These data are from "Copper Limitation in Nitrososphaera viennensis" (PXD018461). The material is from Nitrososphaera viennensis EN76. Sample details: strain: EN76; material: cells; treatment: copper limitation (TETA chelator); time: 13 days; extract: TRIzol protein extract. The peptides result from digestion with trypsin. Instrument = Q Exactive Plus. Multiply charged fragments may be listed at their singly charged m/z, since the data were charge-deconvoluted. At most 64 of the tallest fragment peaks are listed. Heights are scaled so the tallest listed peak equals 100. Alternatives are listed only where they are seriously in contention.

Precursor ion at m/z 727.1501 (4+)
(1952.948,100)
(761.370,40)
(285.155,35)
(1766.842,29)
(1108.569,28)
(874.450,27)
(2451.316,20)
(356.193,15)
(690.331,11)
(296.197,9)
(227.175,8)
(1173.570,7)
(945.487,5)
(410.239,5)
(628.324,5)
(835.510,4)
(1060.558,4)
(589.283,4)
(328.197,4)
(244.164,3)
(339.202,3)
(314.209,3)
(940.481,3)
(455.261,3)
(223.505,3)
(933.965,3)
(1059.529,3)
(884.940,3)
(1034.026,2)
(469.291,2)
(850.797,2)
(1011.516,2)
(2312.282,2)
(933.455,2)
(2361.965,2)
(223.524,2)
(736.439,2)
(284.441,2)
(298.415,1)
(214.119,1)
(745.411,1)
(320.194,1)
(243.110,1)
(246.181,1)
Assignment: GINAVAAAVRPGIVSDKLNNAIATGNWGR
ID confidence: probable, 90%
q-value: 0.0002 | Protein match: DNA-directed RNA polymerase subunit beta (rpoB, A0A060HG39) | Residues: 345-373 | Organism: Nitrososphaera viennensis | Measured neutral mass: 2904.571 Da | Order not fixed by the main ion series: G1-N3, A6-L18, G25-R29
Labelled peaks:
ion	m/z
internal-AAA	214.119
b3	285.155
a4	328.197
b4	356.193
b5	455.261
y5	589.283
y6	690.331
y7	761.370
y25³⁺	850.797
y8	874.450
y9	945.487
y10	1059.529
y11	1173.570
y24	2451.316